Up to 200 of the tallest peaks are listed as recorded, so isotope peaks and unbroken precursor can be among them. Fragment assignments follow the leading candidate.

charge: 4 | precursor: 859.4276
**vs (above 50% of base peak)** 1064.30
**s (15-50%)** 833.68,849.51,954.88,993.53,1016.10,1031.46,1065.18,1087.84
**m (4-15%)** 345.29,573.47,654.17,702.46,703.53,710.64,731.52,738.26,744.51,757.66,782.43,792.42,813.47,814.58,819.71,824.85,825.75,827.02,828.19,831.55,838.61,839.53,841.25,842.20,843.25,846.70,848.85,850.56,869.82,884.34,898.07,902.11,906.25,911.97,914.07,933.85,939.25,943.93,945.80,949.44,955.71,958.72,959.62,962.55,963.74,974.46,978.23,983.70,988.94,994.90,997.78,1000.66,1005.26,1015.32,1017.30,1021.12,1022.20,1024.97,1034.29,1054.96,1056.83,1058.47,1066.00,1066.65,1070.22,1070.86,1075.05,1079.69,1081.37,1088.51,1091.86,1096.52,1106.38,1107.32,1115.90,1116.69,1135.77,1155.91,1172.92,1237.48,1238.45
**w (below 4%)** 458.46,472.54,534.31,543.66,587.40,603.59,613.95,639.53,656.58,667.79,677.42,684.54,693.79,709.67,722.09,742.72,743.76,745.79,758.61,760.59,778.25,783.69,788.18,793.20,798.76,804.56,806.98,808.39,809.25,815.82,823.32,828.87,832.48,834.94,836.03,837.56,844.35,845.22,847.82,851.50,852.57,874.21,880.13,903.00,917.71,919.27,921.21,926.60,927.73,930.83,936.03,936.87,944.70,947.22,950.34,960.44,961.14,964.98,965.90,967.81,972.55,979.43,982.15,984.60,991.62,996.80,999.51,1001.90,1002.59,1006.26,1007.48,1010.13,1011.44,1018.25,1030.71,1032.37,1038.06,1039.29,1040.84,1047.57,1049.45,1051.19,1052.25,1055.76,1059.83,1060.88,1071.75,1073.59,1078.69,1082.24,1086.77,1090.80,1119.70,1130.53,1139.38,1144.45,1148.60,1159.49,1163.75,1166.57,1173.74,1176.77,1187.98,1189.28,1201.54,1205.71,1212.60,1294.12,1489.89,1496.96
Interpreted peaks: y3 = 345.29, y5 = 573.47, y6 = 702.46, y6+i = 703.53, b21^3 = 782.43, y7 = 849.51, y7+i = 850.56, b25^3 = 954.88, y8 = 962.55, y8+i = 963.74, b26^3 = 993.53, b17^2 = 1015.32, b28^3 = 1064.30, b29^3 = 1087.84, b19^2 = 1115.90, y10 = 1148.60, y11 = 1205.71, b22^2 = 1237.48
Best hit: LHDSIQDEGFHYLVFDLVTGGELFEDIVAR
Estimated confidence: 0.99
Also possible: nothing close
Modifications: none
Molecular formula: C157H232N38O49
Calculated mass: 3433.6830 Da
Intensity explained: 26%
Bonds covered: 12 of 29
Measured neutral mass: 3433.681 Da

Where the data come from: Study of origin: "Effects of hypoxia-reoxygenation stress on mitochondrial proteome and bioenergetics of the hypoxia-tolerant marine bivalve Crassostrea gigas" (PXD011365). The sample originates from Magallana gigas. The sample: material: gill mitochondria; extract: phosphoprotein-enriched mitochondrial proteins. Enzyme used for proteolysis: trypsin. Low-resolution MS/MS; allow 0.5 m/z on fragment masses.